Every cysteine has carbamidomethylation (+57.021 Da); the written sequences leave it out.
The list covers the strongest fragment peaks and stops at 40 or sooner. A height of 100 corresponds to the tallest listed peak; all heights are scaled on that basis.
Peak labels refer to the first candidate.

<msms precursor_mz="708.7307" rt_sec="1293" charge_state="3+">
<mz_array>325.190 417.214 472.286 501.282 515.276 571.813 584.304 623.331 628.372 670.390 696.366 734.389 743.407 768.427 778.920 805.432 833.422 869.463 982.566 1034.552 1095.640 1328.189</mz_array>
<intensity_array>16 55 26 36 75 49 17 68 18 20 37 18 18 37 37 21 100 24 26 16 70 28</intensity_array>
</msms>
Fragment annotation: 417.21 (b7²⁺) | 515.28 (b9²⁺) | 571.81 (b10²⁺) | 628.37 (b11²⁺) | 696.37 (b6) | 734.39 (b13-H2O²⁺) | 743.41 (b13²⁺) | 768.43 (y7) | 778.92 (b14²⁺) | 805.43 (a7) | 833.42 (b7) | 869.46 (y8) | 982.57 (y9) | 1095.64 (y10)
Peptide call: RIAPEEHPVLLTEAPLNPK [very likely]
Theoretical neutral mass: 2123.1739 Da; Share of listed intensity explained: 72%; Bond coverage: 8 of 18; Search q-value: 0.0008; Observed mass: 2123.170 Da; Peptide ends: one end was not made by the enzyme

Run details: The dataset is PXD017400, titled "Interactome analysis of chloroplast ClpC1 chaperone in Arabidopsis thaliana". Species of origin: Arabidopsis thaliana. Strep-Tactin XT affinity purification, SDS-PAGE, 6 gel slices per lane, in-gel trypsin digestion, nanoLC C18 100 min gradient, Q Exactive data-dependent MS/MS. The enzyme used for digestion was trypsin. Acquisition was done on Q Exactive.